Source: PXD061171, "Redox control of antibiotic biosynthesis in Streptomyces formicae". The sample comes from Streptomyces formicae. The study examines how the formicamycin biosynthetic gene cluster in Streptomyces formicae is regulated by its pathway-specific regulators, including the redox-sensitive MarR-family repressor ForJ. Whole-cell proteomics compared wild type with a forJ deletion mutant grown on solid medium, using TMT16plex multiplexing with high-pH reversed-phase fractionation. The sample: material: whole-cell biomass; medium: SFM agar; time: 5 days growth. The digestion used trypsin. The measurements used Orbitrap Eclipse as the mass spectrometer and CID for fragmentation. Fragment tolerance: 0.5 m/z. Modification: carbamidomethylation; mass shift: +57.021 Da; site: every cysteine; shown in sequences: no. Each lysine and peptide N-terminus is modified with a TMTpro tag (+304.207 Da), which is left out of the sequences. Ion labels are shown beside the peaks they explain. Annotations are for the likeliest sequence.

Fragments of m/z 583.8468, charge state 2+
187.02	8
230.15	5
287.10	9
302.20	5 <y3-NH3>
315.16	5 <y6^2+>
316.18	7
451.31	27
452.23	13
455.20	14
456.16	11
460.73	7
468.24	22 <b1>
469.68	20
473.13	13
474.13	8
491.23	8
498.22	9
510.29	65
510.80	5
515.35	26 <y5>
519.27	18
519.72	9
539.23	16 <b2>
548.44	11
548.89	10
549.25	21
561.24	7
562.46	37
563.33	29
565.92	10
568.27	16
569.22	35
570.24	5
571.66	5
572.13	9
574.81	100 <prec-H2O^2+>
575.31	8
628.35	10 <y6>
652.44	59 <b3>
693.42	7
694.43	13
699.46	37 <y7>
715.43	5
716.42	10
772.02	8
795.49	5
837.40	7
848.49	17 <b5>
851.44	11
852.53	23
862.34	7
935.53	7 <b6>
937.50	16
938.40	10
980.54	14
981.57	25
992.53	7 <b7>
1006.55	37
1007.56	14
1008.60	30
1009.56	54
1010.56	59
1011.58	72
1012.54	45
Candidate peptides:
#1 YAIPVSGR | high
Modified residues: only the fixed ones; Molecular formula: C47[13C]7H88N12[15N]2O14; Calculated monoisotopic mass: 1165.6780 Da; Precursor error: +0.9 ppm; Explained intensity: 25%; Cleavages seen: 6 of 7; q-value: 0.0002; Organism: Streptomyces formicae; Neutral mass: 1165.679 Da; Order not fixed by the main ion series: P4-V5